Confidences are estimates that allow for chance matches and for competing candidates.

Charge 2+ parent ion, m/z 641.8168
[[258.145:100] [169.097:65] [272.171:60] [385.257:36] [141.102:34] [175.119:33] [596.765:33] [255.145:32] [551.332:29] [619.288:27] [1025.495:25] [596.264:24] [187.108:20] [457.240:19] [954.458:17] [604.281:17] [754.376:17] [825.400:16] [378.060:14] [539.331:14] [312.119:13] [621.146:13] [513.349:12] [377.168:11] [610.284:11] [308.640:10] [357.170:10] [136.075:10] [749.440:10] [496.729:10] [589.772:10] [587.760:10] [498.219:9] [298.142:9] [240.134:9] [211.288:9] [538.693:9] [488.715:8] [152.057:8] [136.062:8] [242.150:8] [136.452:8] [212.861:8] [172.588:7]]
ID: KAEGAPAEAEAPAA, probability 90%
Modified residues: none
Molecular formula: C54H87N15O21
Calculated mass: 1281.6201 Da
Protein match: Large ribosomal subunit protein uL10 (rplJ, Q1LI18)
Residues: 160-173
Stretches of unproven order: K1-A5, P6-E8, P12-A14
Assignments: 240.13 = y3-H2O+ | 258.15 = y3+ | 298.14 = internal PAE | 457.24 = b5+ | 498.22 = internal PAEAE | 754.38 = b8+ | 825.40 = b9+ | 954.46 = b10+ | 1025.50 = b11+

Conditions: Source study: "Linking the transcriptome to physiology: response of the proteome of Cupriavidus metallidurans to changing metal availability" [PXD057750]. Source organism: Cupriavidus metallidurans CH34. Recorded for this sample: medium: Tris-buffered mineral salt medium with sodium gluconate. Protease used: trypsin. Precursors were fragmented using HCD; instrument: Orbitrap Exploris 480.